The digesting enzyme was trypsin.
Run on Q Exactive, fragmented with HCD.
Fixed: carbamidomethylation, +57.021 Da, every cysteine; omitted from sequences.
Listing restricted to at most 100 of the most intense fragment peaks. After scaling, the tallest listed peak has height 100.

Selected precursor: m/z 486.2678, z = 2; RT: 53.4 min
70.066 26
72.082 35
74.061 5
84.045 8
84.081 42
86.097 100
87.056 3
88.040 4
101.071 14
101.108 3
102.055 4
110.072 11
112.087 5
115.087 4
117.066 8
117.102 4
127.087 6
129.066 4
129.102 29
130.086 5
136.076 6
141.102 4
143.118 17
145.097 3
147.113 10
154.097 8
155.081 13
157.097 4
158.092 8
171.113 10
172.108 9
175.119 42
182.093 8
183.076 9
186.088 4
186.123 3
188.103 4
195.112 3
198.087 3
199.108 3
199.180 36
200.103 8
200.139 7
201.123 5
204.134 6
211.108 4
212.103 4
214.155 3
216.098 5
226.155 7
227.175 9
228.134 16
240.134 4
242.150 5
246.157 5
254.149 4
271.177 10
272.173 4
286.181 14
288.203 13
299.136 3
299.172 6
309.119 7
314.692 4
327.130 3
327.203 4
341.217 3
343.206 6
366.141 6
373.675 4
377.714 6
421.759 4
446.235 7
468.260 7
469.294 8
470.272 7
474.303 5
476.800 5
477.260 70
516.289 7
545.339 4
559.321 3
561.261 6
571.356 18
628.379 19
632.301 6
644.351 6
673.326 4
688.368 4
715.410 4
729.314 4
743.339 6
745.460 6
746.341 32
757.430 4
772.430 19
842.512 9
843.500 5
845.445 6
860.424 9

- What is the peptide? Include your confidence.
  QAGSGPSVIR
Assignment confidence: 0.99

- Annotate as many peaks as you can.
  70.066: immonium P | 72.082: immonium V | 84.045: immonium Q-NH3 | 86.097: immonium L/I | 101.071: a1 | 112.087: immonium R-NH3 | 127.087: int. GP-CO | 129.066: int. AG | 155.081: int. GP | 158.092: y1-NH3 | 172.108: a2 | 175.119: y1 | 182.093: b2-H2O | 183.076: b2-NH3 | 198.087: int. AGS-H2O | 200.103: b2 | 216.098: int. AGS | 271.177: y2-NH3 | 286.181: y5^2+ | 288.203: y2 | 299.136: int. GSGP | 314.692: y6^2+ | 327.130: b4-NH3 | 377.714: y8-H2O^2+ | 474.303: y4 | 477.260: p-H2O^2+ | 571.356: y5 | 628.379: y6 | 715.410: y7 | 772.430: y8